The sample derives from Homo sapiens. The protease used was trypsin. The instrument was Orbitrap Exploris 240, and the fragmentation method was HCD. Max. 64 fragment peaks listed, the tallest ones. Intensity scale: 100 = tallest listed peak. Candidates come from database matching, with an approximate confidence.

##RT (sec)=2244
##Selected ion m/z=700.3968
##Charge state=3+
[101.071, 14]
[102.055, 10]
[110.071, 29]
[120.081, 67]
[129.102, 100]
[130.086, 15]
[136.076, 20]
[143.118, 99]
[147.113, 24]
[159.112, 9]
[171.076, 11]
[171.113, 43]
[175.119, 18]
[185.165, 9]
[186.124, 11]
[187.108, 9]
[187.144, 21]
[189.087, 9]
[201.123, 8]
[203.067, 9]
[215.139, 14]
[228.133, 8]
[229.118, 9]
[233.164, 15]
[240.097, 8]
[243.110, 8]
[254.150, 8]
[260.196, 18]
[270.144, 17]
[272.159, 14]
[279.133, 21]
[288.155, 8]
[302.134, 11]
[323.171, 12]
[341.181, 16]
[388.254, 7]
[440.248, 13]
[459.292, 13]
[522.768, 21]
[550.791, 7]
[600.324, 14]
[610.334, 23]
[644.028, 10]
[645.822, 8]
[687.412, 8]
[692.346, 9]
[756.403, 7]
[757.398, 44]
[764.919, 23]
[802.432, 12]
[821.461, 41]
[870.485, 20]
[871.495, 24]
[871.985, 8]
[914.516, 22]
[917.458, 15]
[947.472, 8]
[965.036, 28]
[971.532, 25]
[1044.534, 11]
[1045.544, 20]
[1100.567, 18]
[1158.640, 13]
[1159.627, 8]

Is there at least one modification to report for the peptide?
Nope.

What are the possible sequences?
GLTSVINQKLKDDEVAQLK
Confidence: 99%
Other candidates: nothing close

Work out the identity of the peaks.
129.10,y(1)-H2O
143.12,a(2)
171.11,b(2)
821.46,y(14)(2+)
965.04,y(17)(2+)
147.11,y(1)
764.92,y(13)(2+)
914.52,y(16)(2+)
1045.54,y(9)
260.20,y(2)
270.14,internal TSV-H2O
341.18,b(4)-H2O
917.46,y(8)
130.09,y(1)-NH3
101.07,Q immonium
272.16,b(3)
1158.64,y(10)
459.29,y(4)
440.25,b(5)-H2O
802.43,y(7)
102.06,E immonium
288.16,internal TSV
254.15,b(3)-H2O
756.40,y(13)-NH3(2+)
388.25,y(3)

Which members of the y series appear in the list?
y1, y2, y3, y4, y7, y8, y9, y10, y13, y14, y16 and y17.

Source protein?
L-lactate dehydrogenase B chain (LDHB, P07195), residues 300 to 318.

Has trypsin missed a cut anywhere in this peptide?
2 missed: after K9 and K11.

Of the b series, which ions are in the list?
b2 and b3.